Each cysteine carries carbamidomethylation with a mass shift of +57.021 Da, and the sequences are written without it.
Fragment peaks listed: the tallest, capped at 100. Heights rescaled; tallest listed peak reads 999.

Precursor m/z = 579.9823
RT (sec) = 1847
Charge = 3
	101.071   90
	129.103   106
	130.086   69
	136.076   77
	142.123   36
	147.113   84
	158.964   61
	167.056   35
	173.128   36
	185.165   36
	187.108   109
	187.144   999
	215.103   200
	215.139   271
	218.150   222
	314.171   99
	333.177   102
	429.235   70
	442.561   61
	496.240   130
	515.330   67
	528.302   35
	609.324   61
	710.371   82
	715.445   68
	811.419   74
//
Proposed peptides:
- TIVDVLNATTTLYDAK	99%
Chemical formula: C77H128N18O27 | Calculated mass: 1736.9196 Da | Mass error: +3.1 ppm | Precursor neutral mass: 1736.925 Da
Assignments: 129.10 = y1-H2O, 130.09 = y1-NH3, 136.08 = Y immonium, 147.11 = y1, 187.11 = int. VD-CO, 187.14 = a2, 215.10 = int. VD, 215.14 = b2, 218.15 = y2, 314.17 = int. VDV, 333.18 = y3, 429.24 = b4, 496.24 = y4, 528.30 = b5, 609.32 = y5, 710.37 = y6, 811.42 = y7

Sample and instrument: Proteins were subjected to digestion with trypsin. Source instrument: Q Exactive.